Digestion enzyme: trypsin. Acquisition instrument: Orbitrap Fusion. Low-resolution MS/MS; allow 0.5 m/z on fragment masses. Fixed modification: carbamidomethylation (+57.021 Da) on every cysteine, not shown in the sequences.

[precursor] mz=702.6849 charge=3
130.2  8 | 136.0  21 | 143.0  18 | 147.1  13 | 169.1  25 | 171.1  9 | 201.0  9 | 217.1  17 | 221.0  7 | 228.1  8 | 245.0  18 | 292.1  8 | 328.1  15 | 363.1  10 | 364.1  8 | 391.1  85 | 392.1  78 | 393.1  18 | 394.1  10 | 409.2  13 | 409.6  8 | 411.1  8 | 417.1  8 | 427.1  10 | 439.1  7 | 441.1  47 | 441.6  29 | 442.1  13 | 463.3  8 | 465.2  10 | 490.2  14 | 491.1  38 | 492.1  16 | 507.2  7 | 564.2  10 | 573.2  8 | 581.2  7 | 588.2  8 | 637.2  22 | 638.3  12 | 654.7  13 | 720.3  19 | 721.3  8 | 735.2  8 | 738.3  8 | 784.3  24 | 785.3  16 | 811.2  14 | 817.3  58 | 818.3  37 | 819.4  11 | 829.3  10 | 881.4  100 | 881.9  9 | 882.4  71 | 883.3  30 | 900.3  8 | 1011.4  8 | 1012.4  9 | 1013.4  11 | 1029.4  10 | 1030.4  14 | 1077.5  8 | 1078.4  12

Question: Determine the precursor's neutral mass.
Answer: (m/z − 1.00728) × 3 = 2105.033 Da.

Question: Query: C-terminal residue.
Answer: Lysine, symbol K.

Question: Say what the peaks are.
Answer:
* 136.0 = imm(Y)
* 143.0 = a2
* 147.1 = y1
* 171.1 = b2
* 228.1 = b3
* 363.1 = a4
* 391.1 = y3 or b4
* 441.1 = y7(2+)
* 490.2 = y4
* 491.1 = y8(2+)
* 564.2 = b11(2+)
* 581.2 = a6
* 637.2 = y5
* 735.2 = b14(2+)
* 784.3 = y6
* 811.2 = b8-18
* 829.3 = b8
* 881.4 = y7
* 900.3 = b9
* 1011.4 = b10-18
* 1029.4 = b10
* 1077.5 = y9

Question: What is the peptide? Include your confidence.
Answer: GLGYFAGYAEPVPFM[+15.9949]VPFK
Confidence in the match: confident